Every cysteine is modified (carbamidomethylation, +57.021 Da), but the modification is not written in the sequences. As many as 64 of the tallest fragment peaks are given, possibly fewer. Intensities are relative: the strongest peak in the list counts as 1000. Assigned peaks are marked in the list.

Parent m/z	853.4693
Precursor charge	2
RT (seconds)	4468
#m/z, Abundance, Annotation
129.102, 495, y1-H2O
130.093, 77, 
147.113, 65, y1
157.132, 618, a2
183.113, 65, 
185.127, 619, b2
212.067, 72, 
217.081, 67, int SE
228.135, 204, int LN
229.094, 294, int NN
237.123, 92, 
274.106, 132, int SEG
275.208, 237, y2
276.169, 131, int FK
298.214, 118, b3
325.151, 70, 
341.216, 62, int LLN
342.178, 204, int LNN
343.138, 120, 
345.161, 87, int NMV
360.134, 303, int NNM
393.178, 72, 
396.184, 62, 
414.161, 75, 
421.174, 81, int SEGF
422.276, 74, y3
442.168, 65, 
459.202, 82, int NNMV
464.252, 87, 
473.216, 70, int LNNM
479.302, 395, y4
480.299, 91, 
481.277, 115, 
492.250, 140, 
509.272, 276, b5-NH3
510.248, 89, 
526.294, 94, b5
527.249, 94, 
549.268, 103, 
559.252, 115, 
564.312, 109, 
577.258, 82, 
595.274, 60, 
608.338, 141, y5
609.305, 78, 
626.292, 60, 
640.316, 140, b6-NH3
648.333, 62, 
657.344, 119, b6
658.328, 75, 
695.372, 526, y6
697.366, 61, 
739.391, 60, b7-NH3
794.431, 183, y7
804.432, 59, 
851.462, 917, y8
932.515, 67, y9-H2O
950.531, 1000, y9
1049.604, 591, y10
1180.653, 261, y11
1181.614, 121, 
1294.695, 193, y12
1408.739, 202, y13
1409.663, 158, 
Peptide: ALLNNMVVGVSEGFKK - very high, 99%
Error: +0.5 ppm
Explained intensity: 78%
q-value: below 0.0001
Protein: Large ribosomal subunit protein uL6 (rplF, Q97SU7)
Measured neutral mass: 1704.924 Da

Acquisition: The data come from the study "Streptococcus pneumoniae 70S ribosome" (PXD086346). The sample was taken from Streptococcus pneumoniae TIGR4. Experimental condition: strain: TIGR4; material: purified 70S ribosome; genotype: wild type; extract: in-gel trypsin digest, three gel slices. Peptides were generated by digestion with trypsin. Data acquired on Q Exactive HF.